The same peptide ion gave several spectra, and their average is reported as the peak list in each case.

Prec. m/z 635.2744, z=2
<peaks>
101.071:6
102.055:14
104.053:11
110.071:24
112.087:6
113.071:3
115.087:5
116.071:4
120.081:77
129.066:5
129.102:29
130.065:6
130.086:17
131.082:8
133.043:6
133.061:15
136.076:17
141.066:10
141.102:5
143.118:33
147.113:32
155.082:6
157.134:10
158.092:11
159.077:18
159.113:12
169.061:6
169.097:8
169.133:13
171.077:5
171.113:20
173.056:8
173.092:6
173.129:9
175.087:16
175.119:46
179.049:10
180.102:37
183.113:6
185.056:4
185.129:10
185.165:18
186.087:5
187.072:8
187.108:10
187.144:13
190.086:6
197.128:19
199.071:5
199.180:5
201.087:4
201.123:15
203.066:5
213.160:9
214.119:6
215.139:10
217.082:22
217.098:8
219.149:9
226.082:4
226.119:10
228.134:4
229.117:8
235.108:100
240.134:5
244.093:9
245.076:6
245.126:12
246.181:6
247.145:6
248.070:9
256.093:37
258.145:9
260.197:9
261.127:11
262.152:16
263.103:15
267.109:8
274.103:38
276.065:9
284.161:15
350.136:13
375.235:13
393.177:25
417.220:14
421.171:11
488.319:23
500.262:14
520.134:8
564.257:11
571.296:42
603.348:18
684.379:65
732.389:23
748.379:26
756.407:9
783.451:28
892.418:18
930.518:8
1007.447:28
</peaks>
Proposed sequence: DFN(+0.98)C(+57.02)EDIISR (0.99)
Formula: C52H80N14O21S | Calculated monoisotopic mass: 1268.5343 Da | Explained intensity: 29% | Cleavages seen: 8 of 9 | From protein: 3-oxoacyl-[acyl-carrier-protein] synthase 2 (fabF, P0AAI5) | Location: 56-65 | Protein's organism: Escherichia coli | Order not shown by the fragments: D1-F2
Peak identities: 175.119 y(1), 262.152 y(2), 375.235 y(3), 488.319 y(4), 603.348 y(5), 732.389 y(6), 892.418 y(7), 1007.447 y(8), 263.103 b(2), 158.092 y(1)-17, 245.126 y(2)-17, 235.108 a(2), 350.136 a(3), 520.134 internal N(+0.98)C(+57.02)ED, 102.055 Imm-E, 112.087 Imm-R-17, 120.081 Imm-F, 133.043 Imm-C(cam)

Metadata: Taxonomy: Escherichia coli. The spectra were recorded with HCD fragmentation.